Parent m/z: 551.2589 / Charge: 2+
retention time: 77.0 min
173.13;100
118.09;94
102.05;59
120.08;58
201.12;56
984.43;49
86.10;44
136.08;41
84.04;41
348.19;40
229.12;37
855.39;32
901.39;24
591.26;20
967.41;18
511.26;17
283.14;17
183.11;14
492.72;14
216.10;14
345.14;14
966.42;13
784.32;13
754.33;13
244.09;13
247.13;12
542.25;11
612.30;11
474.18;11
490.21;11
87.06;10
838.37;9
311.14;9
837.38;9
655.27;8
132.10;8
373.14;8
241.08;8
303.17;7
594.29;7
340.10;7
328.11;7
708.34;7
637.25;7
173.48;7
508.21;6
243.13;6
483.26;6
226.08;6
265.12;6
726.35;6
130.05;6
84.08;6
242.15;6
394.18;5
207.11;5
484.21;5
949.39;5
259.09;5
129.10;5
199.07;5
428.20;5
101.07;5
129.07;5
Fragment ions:
* 84.04 = imm E-H2O
* 86.10 = imm L/I
* 87.06 = imm N
* 102.05 = imm E
* 118.09 = y1
* 120.08 = imm F
* 136.08 = imm Y
* 173.13 = a2
* 183.11 = b2-H2O
* 201.12 = b2
* 216.10 = internal-TN
* 226.08 = internal-NE-H2O
* 229.12 = y2-H2O
* 241.08 = internal-EE-H2O
* 244.09 = internal-NE
* 247.13 = y2
* 259.09 = internal-EE
* 265.12 = internal-YT
* 283.14 = internal-FY-CO
* 311.14 = internal-FY
* 345.14 = internal-TNE
* 348.19 = b3
* 373.14 = internal-NEE
* 474.18 = internal-TNEE
* 483.26 = a4
* 490.21 = y4
* 508.21 = internal-YTNE
* 511.26 = b4
* 542.25 = precursor-H2O 2+
* 591.26 = y5
* 594.29 = b5-H2O
* 612.30 = b5
* 708.34 = b6-H2O
* 726.35 = b6
* 754.33 = y6
* 837.38 = b7-H2O
* 838.37 = b7-NH3
* 855.39 = b7
* 901.39 = y7
* 966.42 = b8-H2O
* 967.41 = b8-NH3
* 984.43 = b8
Candidates:
1. SLFYTNEEV (high)
Mods: none; Molecular formula: C50H72N10O18; Matched intensity: 87%; Bond coverage: 7 of 8; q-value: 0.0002; Protein: Matrin-3 (MATR3, P43243); Observed mass: 1100.503 Da; Residues whose order the peaks leave open: S1-L2

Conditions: The sample was taken from Homo sapiens. The analysis was done without digesting the sample with a protease. The spectra come from Orbitrap Fusion, and fragmentation was by HCD.